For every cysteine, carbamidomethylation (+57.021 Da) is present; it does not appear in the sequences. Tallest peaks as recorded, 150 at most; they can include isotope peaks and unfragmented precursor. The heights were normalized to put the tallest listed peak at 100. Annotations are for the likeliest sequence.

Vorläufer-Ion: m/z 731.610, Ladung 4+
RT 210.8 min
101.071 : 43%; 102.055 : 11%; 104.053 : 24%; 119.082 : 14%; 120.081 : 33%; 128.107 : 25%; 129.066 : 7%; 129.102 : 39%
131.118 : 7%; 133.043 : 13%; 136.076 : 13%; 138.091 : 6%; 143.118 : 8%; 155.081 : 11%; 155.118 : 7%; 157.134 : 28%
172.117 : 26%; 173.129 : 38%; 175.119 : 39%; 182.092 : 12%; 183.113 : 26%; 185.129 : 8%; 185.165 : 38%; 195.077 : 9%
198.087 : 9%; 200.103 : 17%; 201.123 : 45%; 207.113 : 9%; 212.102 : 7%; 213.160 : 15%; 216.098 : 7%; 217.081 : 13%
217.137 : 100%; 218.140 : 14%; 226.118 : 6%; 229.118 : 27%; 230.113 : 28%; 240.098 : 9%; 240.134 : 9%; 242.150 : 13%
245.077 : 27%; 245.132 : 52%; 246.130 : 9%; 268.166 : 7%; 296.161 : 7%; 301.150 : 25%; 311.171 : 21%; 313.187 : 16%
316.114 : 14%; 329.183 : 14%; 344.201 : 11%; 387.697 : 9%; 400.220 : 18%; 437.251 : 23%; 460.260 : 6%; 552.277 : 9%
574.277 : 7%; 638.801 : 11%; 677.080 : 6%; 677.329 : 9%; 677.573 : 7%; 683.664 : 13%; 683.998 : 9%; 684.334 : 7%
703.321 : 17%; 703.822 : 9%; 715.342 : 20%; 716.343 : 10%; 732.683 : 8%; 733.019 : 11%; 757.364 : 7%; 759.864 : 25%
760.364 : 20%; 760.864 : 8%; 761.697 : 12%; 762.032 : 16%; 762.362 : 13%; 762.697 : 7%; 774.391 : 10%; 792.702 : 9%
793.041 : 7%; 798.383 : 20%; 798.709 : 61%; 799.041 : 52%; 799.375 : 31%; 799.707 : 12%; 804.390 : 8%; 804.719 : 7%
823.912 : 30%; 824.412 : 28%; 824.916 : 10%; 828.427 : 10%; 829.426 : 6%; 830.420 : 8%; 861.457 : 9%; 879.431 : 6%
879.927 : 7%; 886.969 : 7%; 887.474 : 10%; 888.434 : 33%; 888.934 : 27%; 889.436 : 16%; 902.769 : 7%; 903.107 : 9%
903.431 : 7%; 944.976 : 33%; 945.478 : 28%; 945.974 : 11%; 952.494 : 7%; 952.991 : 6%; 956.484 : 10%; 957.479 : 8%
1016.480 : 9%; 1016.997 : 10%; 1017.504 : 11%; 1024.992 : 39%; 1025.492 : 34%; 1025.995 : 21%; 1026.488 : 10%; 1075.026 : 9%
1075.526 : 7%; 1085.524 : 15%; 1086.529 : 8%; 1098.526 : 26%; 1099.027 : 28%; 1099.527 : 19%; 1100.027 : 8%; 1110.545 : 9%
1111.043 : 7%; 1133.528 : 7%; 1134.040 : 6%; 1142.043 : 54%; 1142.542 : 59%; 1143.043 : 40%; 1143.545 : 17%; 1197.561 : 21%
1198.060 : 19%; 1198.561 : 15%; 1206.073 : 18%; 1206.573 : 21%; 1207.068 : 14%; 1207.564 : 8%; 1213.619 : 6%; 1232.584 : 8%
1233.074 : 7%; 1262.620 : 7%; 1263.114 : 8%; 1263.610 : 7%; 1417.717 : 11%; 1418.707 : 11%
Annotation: 175.119 (y1), 460.260 (y3), 774.391 (y6), 387.697 (y6++), 903.431 (y7), 574.277 (y9++), 638.801 (y10++), 703.321 (y11++), 759.864 (y12++), 823.912 (y13++), 888.434 (y14++), 944.976 (y15++), 1024.992 (y16++), 683.664 (y16+++), 1098.526 (y17++), 1142.043 (y18++), 761.697 (y18+++), 1206.073 (y19++), 804.390 (y19+++), 1262.620 (y20++), 201.123 (b2), 329.183 (b3), 400.220 (b4), 1232.584 (b21++), 757.364 (y6-NH3), 879.431 (y14-H2O++), 1016.480 (y16-NH3++), 1133.528 (y18-NH3++), 1197.561 (y19-NH3++), 183.113 (b2-H2O), 311.171 (b3-H2O), 173.129 (a2), 301.150 (internal TQA), 313.187 (internal QAI), 101.071 (imm. Q), 102.055 (imm. E), 104.053 (imm. M), 120.081 (imm. F), 133.043 (imm. C(cam)), 683.998 (y16+++ 13C), 684.334 (y16+++ 13C2), 703.822 (y11++ 13C), 760.364 (y12++ 13C), 760.864 (y12++ 13C2), 762.032 (y18+++ 13C), 762.362 (y18+++ 13C2), 762.697 (y18+++ 13C3), 804.719 (y19+++ 13C), 824.412 (y13++ 13C), 824.916 (y13++ 13C2), 879.927 (y14-H2O++ 13C), 888.934 (y14++ 13C), 889.436 (y14++ 13C2), 945.478 (y15++ 13C), 945.974 (y15++ 13C2), 1025.492 (y16++ 13C), 1025.995 (y16++ 13C2), 1026.488 (y16++ 13C3), 1099.027 (y17++ 13C), 1099.527 (y17++ 13C2), 1100.027 (y17++ 13C3), 1142.542 (y18++ 13C), 1143.043 (y18++ 13C2), 1143.545 (y18++ 13C3), 1198.060 (y19-NH3++ 13C), 1198.561 (y19-NH3++ 13C2), 1206.573 (y19++ 13C), 1207.068 (y19++ 13C2), 1207.564 (y19++ 13C3), 1263.114 (y20++ 13C), 1263.610 (y20++ 13C2)
Likeliest peptide: VTQAIQSFCLEKIEEMLENAERER, 0.99
Bond coverage: 18 of 23
Protein's organism: Homo sapiens
Neutral mass: 2922.411 Da
Residues whose order the peaks leave open: V1-T2, M16-L17, N19-E21, R22-E23

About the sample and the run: Source species: Homo sapiens. Conditions of this sample: material: peripheral blood mononuclear cells; treatment: untreated control; extract: nuclear proteins; method: Q Exactive LC-MS/MS. Digested with trypsin. Fragmentation method: HCD.